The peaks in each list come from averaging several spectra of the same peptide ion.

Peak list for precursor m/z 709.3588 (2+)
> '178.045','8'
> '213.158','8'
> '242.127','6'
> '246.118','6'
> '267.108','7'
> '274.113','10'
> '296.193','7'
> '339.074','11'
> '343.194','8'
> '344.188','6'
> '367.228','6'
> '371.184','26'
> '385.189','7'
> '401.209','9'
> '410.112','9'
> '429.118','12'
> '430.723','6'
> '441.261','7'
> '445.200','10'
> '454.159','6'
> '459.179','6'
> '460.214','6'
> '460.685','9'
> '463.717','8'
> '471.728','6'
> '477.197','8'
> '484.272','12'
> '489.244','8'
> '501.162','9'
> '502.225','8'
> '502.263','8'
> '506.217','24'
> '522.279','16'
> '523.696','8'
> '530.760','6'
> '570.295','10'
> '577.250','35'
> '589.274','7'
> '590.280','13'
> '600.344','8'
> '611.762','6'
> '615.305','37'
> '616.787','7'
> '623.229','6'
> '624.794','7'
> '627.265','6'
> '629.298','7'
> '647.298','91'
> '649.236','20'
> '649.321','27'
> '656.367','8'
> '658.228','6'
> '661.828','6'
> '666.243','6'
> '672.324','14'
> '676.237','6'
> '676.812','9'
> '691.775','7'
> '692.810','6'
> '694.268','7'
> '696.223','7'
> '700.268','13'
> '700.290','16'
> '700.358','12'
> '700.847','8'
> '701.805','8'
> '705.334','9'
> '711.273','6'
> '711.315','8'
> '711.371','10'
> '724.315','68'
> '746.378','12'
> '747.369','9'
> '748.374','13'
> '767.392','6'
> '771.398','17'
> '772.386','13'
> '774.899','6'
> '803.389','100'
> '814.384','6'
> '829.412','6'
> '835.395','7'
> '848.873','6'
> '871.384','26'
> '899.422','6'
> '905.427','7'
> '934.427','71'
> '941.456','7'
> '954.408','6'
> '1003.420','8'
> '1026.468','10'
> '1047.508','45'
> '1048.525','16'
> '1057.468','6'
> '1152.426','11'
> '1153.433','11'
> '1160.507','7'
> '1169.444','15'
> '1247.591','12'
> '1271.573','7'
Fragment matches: y6+ = 590.280; y7+ = 647.298; y8+ = 746.378; y9+ = 803.389; y10+ = 934.427; y11+ = 1047.508; y13+ = 1247.591; b4+ = 371.184; b5+ = 484.272; b6+ = 615.305; b7+ = 672.324; b8+ = 771.398; y5-NH3+ = 502.225; y7-H2O+ = 629.298; a4+ = 343.194; prec-H2O++ = 700.358; prec-NH3++ = 700.847; int(LMGV) = 401.209; int(AELM) = 445.200; y8+ isotope = 747.369; y11+ isotope = 1048.525
Possible sequences:
1. AVAELMGVGADGTAR (0.99)
Mods: none; Chemical formula: C58H100N18O21S; Monoisotopic mass: 1416.7031 Da; Matched intensity: 41%; Backbone bonds with an ion: 7 of 14; Order taken from the database: A1-V2, A3-E4, A10-R15

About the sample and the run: The material is from Zea mays. Fragmentation = CID.